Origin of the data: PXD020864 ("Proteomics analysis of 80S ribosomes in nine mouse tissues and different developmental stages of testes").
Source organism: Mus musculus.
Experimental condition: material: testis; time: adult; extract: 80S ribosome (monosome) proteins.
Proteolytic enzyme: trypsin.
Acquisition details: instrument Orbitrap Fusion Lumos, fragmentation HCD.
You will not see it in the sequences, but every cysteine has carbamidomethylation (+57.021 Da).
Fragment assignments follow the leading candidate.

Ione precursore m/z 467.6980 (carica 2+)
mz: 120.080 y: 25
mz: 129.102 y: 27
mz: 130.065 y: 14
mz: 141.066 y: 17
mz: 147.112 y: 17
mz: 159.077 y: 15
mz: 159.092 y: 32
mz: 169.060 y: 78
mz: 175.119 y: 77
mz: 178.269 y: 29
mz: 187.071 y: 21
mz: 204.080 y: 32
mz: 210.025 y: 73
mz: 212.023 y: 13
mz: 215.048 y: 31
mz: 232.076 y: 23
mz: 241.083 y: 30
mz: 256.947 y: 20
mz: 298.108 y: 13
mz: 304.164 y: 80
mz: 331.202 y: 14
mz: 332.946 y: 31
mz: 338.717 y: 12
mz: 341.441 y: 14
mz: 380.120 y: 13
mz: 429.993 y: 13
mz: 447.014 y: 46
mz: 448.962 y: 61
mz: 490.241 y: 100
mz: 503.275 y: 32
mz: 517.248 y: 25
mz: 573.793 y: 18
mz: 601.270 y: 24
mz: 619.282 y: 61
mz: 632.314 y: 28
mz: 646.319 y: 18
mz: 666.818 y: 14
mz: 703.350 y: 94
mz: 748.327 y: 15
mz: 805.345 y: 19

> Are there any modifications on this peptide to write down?
None.

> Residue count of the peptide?
It contains 7 residues.

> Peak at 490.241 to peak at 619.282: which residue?
The gap comes to 129.041. The residue that fits is glutamate (E), residue mass 129.043.

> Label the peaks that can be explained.
mz,ion
175.12,y1
304.16,y2
490.24,y3
619.28,y4
748.33,y5
805.35,y6
187.07,b2
601.27,y4-H2O
169.06,b2-H2O
159.08,a2
159.09,imm. W

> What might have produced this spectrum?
{"EGEEWER": "high"}

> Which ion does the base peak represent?
m/z 490.241: y3, the last 3 residues (WER), charge 1+.